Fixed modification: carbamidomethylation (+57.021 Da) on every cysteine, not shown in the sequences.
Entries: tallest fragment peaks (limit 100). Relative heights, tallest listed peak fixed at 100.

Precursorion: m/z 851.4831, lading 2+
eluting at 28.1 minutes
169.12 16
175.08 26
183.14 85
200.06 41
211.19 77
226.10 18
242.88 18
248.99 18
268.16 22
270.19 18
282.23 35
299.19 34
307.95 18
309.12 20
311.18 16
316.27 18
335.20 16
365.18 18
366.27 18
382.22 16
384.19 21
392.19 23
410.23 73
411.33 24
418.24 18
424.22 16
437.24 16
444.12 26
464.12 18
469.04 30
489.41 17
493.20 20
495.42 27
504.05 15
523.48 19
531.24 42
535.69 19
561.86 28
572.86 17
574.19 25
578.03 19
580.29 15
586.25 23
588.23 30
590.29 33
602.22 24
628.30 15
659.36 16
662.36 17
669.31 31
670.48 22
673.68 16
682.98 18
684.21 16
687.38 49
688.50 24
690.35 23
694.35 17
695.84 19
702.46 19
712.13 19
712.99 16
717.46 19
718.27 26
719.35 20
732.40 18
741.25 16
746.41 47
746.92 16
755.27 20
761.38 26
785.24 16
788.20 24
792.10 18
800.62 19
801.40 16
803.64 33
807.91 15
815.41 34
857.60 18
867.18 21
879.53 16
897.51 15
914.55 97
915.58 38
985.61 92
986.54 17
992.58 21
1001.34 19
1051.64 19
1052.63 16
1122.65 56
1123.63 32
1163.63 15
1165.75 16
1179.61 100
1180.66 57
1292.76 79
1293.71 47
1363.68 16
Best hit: PLAQLGHAVQRPVGMK 0.99
PTMs: none | Chemical formula: C75H128N24O19S | Precursor mass error: +0.5 ppm | Matched intensity: 50% | Source protein: Nucleoplasmin-like domain-containing protein (CHLRE_12g551050v5, A0A2K3D658) | Neutral mass: 1700.952 Da | Specificity: one end was not made by the enzyme
Ion assignments: 183.14 (a2), 211.19 (b2), 282.23 (b3), 335.20 (y3), 382.22 (a4), 392.19 (b4-H2O), 410.23 (b4), 411.33 (b4 M+1), 495.42 (a5), 523.48 (b5), 531.24 (y5), 561.86 (y10²⁺), 580.29 (b6), 590.29 (y11²⁺), 669.31 (y6-H2O), 687.38 (y6), 688.50 (y6 M+1), 717.46 (b7), 746.41 (y14²⁺), 815.41 (y7), 897.51 (y8-NH3), 914.55 (y8), 915.58 (y8 M+1), 985.61 (y9), 986.54 (y9 M+1), 1122.65 (y10), 1123.63 (y10 M+1), 1179.61 (y11), 1180.66 (y11 M+1), 1292.76 (y12), 1293.71 (y12 M+1)

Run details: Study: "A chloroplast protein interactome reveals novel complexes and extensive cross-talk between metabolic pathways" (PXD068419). The sample was sourced from Chlamydomonas reinhardtii. Sample conditions: material: cells; genotype: expressing Venus-3xFLAG-tagged chloroplast protein; treatment: anti-FLAG affinity purification; medium: TP medium, air bubbling, 150 umol photons m-2 s-1 light; extract: FLAG pull-down eluate, in-gel tryptic digest. Proteins were digested with trypsin. Instrument = Orbitrap Fusion Lumos. Expect fragment mass errors of up to 0.5 m/z.